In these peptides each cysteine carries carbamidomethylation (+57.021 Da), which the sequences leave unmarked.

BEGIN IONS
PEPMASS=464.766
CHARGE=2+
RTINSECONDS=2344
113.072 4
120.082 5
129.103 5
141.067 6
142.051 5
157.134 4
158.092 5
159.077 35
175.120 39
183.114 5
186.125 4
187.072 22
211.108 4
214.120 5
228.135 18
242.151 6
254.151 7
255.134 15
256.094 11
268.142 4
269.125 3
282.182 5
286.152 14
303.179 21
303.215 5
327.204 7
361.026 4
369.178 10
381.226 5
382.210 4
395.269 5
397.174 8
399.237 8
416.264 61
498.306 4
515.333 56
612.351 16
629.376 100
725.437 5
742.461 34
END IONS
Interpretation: N[Deamidated]ALNVLQR
Posterior probability: 99%
Modifications: deamidation on N1; Molecular formula: C39H69N13O13; Monoisotopic mass: 927.5138 Da; Intensity explained: 80%; Protein's organism: Homo sapiens; Measured neutral mass: 927.517 Da; Order not fixed by the main ion series: N1-A2
What each peak is:
- 629.38: y5
- 416.26: y3
- 515.33: y4
- 175.12: y1
- 159.08: a2
- 742.46: y6
- 187.07: b2
- 303.18: y2
- 228.14: internal-LN
- 612.35: y5-NH3
- 286.15: y2-NH3
- 397.17: b4-NH3
- 399.24: y3-NH3
- 327.20: internal-LNV
- 242.15: internal-LQ
- 214.12: internal-NV
- 725.44: y6-NH3
- 158.09: y1-NH3
- 186.13: internal-NV-CO
- 498.31: y4-NH3

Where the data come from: The sample was prepared from Homo sapiens. The protease here was trypsin. Which fragmentation method? HCD.